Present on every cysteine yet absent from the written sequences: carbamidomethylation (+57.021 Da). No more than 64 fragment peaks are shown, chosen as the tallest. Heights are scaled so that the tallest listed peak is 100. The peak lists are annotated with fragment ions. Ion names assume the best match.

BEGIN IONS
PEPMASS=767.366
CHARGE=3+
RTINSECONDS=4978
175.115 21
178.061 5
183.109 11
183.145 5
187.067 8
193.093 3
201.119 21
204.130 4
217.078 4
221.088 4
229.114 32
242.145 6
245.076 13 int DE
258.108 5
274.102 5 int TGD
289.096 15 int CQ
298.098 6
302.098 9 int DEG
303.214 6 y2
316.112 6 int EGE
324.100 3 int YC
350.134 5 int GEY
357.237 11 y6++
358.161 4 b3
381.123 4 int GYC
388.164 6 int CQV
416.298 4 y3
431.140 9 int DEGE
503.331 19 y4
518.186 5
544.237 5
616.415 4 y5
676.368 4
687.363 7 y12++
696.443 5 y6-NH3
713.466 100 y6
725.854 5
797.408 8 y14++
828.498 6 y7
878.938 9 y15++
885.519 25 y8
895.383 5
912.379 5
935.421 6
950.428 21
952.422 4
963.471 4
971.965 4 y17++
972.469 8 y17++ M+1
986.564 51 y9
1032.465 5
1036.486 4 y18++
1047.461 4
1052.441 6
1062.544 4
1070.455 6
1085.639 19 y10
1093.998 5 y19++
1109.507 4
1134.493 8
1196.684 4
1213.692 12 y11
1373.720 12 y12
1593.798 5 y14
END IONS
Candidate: IDEGEYGYCQVTGDPISLKR
Confidence: 0.99
Elemental formula: C99H154N26O35S; Share of listed intensity explained: 63%; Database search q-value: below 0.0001; Source protein: RNA polymerase-binding transcription factor DksA (dksA, Q5LQH9); Residues: 112-131; Taxon: Ruegeria pomeroyi; Order not fixed by the main ion series: G4-E5, G7-Y8, K19-R20

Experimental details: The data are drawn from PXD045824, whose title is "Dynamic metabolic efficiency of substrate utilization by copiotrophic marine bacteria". Species in the dataset: Alteromonas macleodii and Ruegeria pomeroyi DSS-3. Experimental condition: strain: DSS-3; material: cells; medium: glucose + acetate. The proteins were cleaved with trypsin. Instrument of acquisition: Orbitrap Fusion.